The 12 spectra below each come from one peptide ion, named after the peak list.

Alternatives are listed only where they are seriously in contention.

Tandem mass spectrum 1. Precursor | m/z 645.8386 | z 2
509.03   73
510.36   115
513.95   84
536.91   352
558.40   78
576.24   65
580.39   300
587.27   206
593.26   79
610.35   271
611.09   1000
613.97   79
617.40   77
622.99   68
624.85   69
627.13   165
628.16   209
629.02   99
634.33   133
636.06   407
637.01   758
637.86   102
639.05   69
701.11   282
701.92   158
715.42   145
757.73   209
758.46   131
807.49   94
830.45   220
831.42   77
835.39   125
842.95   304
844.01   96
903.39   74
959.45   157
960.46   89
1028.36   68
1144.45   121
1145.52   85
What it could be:
- MSLEDKNNLVK (very strong)
Mods: none
Stretches of unproven order: N7-V10
Peaks accounted for:
- y5, 587.27
- y6, 715.42
- y7, 830.45
- y8, 959.45
- y9++, 536.91
- y10++, 580.39
- b5, 576.24
- b10, 1144.45
- b9-NH3, 1028.36
- p-H2O++, 637.01
- y7 isotope, 831.42
- y8 isotope, 960.46
- b10 isotope, 1145.52

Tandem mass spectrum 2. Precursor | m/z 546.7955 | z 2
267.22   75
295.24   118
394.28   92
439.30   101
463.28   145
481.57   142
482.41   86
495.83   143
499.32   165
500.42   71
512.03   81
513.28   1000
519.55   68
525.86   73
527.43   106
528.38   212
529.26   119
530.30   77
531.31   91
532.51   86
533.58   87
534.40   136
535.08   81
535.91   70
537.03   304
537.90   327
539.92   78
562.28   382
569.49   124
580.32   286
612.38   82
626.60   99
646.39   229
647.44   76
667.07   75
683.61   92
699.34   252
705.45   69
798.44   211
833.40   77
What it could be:
- FFVSVPGSPR (strong)
Mods: none
Stretches of unproven order: P6-R10
Peaks accounted for:
- y5, 513.28
- y6, 612.38
- y7, 699.34
- y8, 798.44
- b2, 295.24
- b3, 394.28
- b5, 580.32
- b4-H2O, 463.28
- b5-H2O, 562.28
- a2, 267.22
- p-H2O++, 537.90

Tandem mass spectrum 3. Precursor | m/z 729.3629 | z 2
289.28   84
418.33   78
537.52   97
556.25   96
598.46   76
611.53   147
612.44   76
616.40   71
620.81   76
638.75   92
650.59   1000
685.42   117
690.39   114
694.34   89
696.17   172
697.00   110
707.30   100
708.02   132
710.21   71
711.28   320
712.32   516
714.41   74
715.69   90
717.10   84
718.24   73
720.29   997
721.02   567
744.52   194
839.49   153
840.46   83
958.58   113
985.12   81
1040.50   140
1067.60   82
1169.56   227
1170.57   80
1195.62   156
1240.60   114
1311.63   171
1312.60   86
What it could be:
- GTPEDVDRAVEAAK (very strong)
Mods: none
Stretches of unproven order: G1-T2, P3-E4, V6-D7, R8-V10
Peaks accounted for:
- y3, 289.28
- y4, 418.33
- y7, 744.52
- y9, 958.58
- y10++, 537.52
- y12++, 650.59
- b7, 714.41
- b10, 1040.50
- b11, 1169.56
- b12, 1240.60
- b12++, 620.81
- b13, 1311.63
- p-H2O++, 720.29
- b11 isotope, 1170.57
- b13 isotope, 1312.60

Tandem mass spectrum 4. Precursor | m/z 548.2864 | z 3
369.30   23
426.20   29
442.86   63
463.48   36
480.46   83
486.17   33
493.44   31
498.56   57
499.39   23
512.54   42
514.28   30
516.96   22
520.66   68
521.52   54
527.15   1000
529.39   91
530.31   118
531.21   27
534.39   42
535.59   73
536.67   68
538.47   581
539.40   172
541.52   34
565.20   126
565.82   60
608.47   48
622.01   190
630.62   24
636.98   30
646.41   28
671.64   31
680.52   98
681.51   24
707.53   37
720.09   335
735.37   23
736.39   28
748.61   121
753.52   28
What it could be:
- M[Oxidation]GPVISASPDNKPSVK (very strong)
Mods: oxidation on M1
Stretches of unproven order: P3-V4, S6-K16
Peaks accounted for:
- y11++, 565.20
- y12++, 622.01
- y14++, 720.09
- y14+++, 480.46
- y15++, 748.61
- b5, 514.28

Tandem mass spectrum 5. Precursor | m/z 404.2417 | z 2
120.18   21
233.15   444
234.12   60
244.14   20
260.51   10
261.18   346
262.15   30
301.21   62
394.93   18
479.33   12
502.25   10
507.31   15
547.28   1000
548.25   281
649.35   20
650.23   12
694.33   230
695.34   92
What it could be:
- IFFVGPK (very strong)
Mods: none
Stretches of unproven order: F3-V4, P6-K7
Peaks accounted for:
- y2, 244.14
- y3, 301.21
- y5, 547.28
- y6, 694.33
- b2, 261.18
- b4, 507.31
- a2, 233.15
- imm(F), 120.18
- y5 isotope, 548.25
- y6 isotope, 695.34

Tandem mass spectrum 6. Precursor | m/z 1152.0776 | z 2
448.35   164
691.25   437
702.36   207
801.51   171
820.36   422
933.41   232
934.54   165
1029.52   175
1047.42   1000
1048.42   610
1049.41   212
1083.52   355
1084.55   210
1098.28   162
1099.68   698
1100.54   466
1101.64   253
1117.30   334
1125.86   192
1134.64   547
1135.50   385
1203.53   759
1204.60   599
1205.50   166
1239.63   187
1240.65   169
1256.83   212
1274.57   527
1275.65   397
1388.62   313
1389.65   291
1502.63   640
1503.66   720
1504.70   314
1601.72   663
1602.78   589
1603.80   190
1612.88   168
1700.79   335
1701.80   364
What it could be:
- FGGLDIVVNNAGVNLENESWR (very strong)
Mods: none
Stretches of unproven order: F1-I6, G12-V13, N17-E18, S19-R21
Peaks accounted for:
- y3, 448.35
- y5, 691.25
- y6, 820.36
- y7, 933.41
- y8, 1047.42
- y10, 1203.53
- y11, 1274.57
- y12, 1388.62
- y13, 1502.63
- y14, 1601.72
- y15, 1700.79
- b7, 702.36
- b10, 1029.52
- b16, 1612.88
- b11-NH3, 1083.52
- b13-NH3, 1239.63
- b8 or y14++, 801.51
- y7 isotope, 934.54
- y8 isotope, 1048.42
- b11-NH3 isotope, 1084.55
- y10 isotope, 1204.60
- b13-NH3 isotope, 1240.65
- y11 isotope, 1275.65
- y12 isotope, 1389.65
- y13 isotope, 1503.66
- y14 isotope, 1602.78
- y15 isotope, 1701.80

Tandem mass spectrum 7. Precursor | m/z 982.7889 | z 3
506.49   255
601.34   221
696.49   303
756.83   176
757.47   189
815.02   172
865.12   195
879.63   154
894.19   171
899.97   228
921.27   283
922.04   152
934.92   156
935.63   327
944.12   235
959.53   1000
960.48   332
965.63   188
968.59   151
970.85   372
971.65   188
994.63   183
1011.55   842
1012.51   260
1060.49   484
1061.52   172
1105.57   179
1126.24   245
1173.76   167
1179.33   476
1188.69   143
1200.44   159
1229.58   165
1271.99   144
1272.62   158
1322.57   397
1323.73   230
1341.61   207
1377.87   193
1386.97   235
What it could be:
- TTSEEPTMEVLTDPDTGMPAFPVDLPR (strong)
Mods: none
Stretches of unproven order: T1-E9, T12-D13, P14-M18, P19-F21, P22-P26
Peaks accounted for:
- y6, 696.49
- y9, 1011.55
- y9++, 506.49
- y14++, 756.83
- y16++, 865.12
- y17++, 921.27
- y18++, 970.85
- b10, 1105.57
- b18++, 968.59
- b21++, 1126.24
- b26++, 1386.97
- y9-NH3, 994.63
- b18-H2O++, 959.53
- b24-H2O++, 1272.62
- b26-H2O++, 1377.87
- y22++ or b11-H2O, 1200.44
- y9 isotope, 1012.51

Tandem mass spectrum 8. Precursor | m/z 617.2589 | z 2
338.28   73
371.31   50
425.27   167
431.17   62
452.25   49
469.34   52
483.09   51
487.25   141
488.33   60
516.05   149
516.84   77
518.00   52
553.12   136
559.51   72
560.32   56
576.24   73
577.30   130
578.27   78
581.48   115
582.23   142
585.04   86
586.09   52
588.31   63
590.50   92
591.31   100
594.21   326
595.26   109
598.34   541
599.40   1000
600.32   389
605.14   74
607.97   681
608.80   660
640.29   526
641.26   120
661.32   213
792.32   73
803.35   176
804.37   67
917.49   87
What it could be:
- DSNNYSQSYR (very strong)
Mods: none
Stretches of unproven order: D1-N3, Y9-R10
Peaks accounted for:
- y2, 338.28
- y3, 425.27
- y4, 553.12
- y5, 640.29
- y6, 803.35
- y7, 917.49
- b4, 431.17
- b5, 594.21
- b5-H2O, 576.24
- b7-NH3, 792.32
- p-H2O++, 607.97
- b5 isotope, 595.26
- y5 isotope, 641.26
- y6 isotope, 804.37

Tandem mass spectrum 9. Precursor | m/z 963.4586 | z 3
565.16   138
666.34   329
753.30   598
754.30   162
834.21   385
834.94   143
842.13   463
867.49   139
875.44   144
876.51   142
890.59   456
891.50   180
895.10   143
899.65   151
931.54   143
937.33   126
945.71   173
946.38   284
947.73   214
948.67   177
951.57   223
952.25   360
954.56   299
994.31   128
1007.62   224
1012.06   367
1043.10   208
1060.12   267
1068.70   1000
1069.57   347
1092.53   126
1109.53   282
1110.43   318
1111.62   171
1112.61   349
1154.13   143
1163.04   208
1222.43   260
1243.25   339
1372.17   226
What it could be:
- GHVPTAQIAPTSDEYVLDQLSTC[Carbamidomethyl]EEK (strong)
Mods: carbamidomethylation on C23
Stretches of unproven order: G1-I8, P10-V16, C23-K26
Peaks accounted for:
- y4, 565.16
- y5, 666.34
- y6, 753.30
- y8, 994.31
- y9, 1109.53
- y10, 1222.43
- y17++, 1007.62
- y18++, 1043.10
- b9, 875.44
- b16++, 834.21
- b17++, 890.59
- b19++, 1012.06
- b20++, 1068.70
- y9-NH3, 1092.53
- y15-H2O++, 899.65
- b10-H2O, 954.56
- y6 isotope, 754.30

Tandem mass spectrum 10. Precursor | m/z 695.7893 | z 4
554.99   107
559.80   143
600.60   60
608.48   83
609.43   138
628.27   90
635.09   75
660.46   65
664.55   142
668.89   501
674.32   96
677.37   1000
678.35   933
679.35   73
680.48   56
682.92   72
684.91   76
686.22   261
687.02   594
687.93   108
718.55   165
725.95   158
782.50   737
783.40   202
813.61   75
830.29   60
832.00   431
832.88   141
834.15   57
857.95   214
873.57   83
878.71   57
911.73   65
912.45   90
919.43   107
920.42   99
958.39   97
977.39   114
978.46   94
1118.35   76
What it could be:
- TEHPGGC[Carbamidomethyl]SHSEDVGIVC[Carbamidomethyl]SNEC[Carbamidomethyl]SSFK (strong)
Mods: carbamidomethylation on C7, carbamidomethylation on C17 and carbamidomethylation on C21
Stretches of unproven order: T1-G14, S18-E20, C21-K25
Peaks accounted for:
- y5, 628.27
- y8, 958.39
- y9, 1118.35
- y9++, 559.80
- y10++, 609.43
- b14++, 725.95
- b15++, 782.50
- b16++, 832.00
- b17++, 911.73
- b17+++, 608.48
- b20+++, 718.55

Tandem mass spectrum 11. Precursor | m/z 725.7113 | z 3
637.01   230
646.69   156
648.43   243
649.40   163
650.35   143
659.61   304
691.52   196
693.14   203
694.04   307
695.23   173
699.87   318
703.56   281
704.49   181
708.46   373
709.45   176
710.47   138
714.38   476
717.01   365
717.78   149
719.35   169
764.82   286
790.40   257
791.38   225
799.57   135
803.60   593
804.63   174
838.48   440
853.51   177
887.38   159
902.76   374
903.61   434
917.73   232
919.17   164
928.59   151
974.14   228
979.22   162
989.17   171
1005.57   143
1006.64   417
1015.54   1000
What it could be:
- LDLTEDQSKELIAAFEPQK (strong)
Mods: none
Stretches of unproven order: L1-D2, T4-L11, F15-E16, P17-K19
Peaks accounted for:
- y5, 648.43
- y6, 719.35
- y7, 790.40
- y8, 903.61
- y16++, 917.73
- y17++, 974.14
- b11++, 637.01
- b14++, 764.82
- b16++, 902.76

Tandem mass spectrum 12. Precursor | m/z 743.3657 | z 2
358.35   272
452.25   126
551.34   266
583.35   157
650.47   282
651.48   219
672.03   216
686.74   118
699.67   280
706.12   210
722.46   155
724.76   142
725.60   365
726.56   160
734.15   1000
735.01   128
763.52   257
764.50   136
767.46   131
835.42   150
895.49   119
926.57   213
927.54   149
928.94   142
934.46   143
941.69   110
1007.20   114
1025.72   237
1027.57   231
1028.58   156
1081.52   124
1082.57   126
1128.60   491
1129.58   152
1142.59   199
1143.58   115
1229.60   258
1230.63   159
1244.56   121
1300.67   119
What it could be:
- SPASDTYIVFGEAK selected as M+1 (strong)
Mods: none
Stretches of unproven order: G11-K14
Peaks accounted for:
- y5, 551.34
- y6, 650.47
- y7, 763.52
- y8, 926.57
- y9, 1027.57
- y10, 1142.59
- y11, 1229.60
- y12, 1300.67
- y13++, 699.67
- b7, 722.46
- b8, 835.42
- b9, 934.46
- b10, 1081.52
- p-H2O++, 734.15
- y7 isotope, 764.50
- y8 isotope, 927.54
- y9 isotope, 1028.58
- y10 isotope, 1143.58
- y11 isotope, 1230.63

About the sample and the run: The biological source of the sample is Magallana gigas. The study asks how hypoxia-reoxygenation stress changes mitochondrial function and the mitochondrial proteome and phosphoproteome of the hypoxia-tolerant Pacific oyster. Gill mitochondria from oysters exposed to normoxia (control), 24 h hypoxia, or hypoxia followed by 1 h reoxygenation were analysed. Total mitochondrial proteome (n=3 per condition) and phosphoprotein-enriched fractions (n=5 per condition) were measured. Protein cleavage by trypsin. MS2 resolution: low (0.5 m/z tolerance).